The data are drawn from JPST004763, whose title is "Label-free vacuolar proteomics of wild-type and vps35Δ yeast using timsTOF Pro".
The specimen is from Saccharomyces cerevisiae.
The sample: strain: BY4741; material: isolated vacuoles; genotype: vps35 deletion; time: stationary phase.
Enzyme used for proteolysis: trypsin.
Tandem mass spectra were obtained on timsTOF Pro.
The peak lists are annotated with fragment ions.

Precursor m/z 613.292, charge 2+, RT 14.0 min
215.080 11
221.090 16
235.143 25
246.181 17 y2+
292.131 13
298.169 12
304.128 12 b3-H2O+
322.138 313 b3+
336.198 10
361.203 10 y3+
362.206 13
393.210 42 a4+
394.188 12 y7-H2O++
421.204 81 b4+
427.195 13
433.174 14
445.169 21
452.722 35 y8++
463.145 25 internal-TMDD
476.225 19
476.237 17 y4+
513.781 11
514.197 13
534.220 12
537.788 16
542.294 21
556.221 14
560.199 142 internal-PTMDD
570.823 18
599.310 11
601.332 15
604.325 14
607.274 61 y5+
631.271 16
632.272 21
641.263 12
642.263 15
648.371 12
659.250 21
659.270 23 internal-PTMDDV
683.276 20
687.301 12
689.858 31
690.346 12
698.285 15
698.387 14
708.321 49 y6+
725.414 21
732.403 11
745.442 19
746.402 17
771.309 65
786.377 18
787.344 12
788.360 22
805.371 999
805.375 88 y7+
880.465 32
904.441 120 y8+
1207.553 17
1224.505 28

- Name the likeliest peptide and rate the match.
  TGYVPTMDDVK
ID confidence: 0.99

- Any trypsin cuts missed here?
  No missed sites.

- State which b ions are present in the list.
  b3 and b4.

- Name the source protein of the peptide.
  ISWI chromatin-remodeling complex ATPase ISW1 (ISW1, P38144), residues 829 to 839.